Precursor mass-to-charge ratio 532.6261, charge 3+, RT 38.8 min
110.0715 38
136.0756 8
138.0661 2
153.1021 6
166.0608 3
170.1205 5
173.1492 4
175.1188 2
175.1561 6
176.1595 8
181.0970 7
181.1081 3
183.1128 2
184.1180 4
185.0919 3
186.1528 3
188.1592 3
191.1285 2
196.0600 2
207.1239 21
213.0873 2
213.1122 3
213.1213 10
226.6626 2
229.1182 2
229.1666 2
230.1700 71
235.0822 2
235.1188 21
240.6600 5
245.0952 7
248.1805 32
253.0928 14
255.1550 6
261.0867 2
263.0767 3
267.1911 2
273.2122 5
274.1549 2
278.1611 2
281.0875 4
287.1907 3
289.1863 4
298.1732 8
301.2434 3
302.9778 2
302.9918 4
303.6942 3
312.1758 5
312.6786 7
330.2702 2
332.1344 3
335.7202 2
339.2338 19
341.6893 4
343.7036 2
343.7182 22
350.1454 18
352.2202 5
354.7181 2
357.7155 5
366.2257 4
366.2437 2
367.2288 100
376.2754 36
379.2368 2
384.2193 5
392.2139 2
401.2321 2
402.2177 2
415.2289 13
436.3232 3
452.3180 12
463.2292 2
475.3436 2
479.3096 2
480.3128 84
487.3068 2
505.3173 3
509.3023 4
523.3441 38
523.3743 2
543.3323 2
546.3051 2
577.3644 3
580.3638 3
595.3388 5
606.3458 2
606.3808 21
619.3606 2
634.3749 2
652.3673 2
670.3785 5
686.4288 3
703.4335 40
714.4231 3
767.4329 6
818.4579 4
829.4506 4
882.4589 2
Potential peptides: {"[+229.1629]-HLPHDPM[+15.9949]FK[+229.1629]": "almost certain, 99%"}
PTMs: a TMT 6/10/11-plex tag on the N-terminus, oxidation on M7 and a TMT 6/10/11-plex tag on K9
Elemental formula: C68[13C]8H116N16[15N]2O17S
Precursor error: -8.2 ppm
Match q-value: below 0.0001
Measured neutral mass: 1594.856 Da
Order not shown by the fragments: none
Fragment annotation: b(1)+ 367.2288; b(2)+ 480.3128; cleaved tag 230.1700; y(4)-CH4SO+ 703.4335; H immonium 110.0715; y(2)+ 523.3441; y(1)+ 376.2754; internal PH 235.1188; internal PH-CO 207.1239; y(3)-CH4SO+ 606.3808; a(1)+ 339.2338; internal PHD 350.1454; internal HD 253.0928; b(5)++ 415.2289; a(2)+ 452.3180; internal PM[+15.9949] 245.0952; y(4)+ 767.4329; y(4)++ 384.2193; b(4)++ 357.7155; b(2)++ 240.6600; y(3)+ 670.3785; y(4)-CH4SO++ 352.2202; b(1)++ 184.1180; b(5)+ 829.4506; b(3)++ 289.1863; y(5)-CH4SO+ 818.4579; a(4)+ 686.4288; internal DP-CO 185.0919; b(3)+ 577.3644; b(4)+ 714.4231; y(5)+ 882.4589; internal LPHD 463.2292; internal DP 213.0873; y(3)-H2O+ 652.3673

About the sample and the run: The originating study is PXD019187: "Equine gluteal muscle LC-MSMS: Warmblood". The material is from Equus caballus. Recorded for this sample: strain: Warmblood; material: gluteus medius muscle; mixed groups: myofibrillar myopathy and control horses in one TMT10 set; extract: RIPA buffer protein extract, tryptic peptides. enzyme=trypsin. The data come from Q Exactive HF.